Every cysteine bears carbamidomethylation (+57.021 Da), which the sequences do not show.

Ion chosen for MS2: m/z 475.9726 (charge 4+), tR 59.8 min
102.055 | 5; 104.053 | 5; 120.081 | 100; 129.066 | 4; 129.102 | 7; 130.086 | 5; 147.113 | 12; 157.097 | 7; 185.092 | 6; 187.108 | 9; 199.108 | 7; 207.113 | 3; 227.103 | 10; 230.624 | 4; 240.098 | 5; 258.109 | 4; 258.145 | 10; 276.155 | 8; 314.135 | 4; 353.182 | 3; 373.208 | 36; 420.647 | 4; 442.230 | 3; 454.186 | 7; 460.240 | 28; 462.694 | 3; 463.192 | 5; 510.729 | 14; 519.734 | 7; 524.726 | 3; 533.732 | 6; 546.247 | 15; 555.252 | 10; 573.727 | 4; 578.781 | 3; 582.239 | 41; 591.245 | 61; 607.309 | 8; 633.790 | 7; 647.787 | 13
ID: EQLQDMGLIDLFSPEK, carrying a calcium ion in place of two protons (+37.947 Da) at an undetermined site 40%
Interpreted peaks: 120.081 is Imm-F; 373.208 is y3; 460.240 is y4; 147.113 is y1; 258.145 is y2-H2O; 227.103 is int PE; 187.108 is y3++; 276.155 is y2; 607.309 is y5; 199.108 is int PE-CO; 129.102 is y1-H2O; 157.097 is int SP-CO; 185.092 is int SP; 104.053 is Imm-M; 130.086 is y1-NH3; 102.055 is a1; 240.098 is b2-H2O; 230.624 is y4++; 258.109 is b2; 314.135 is int SPE; 442.230 is y4-H2O; 353.182 is b3-H2O

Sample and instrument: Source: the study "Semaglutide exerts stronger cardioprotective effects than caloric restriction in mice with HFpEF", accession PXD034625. The sample material stems from Mus musculus. Experimental condition: material: blood plasma. The proteins underwent trypsin digestion. How were the ions fragmented? By HCD.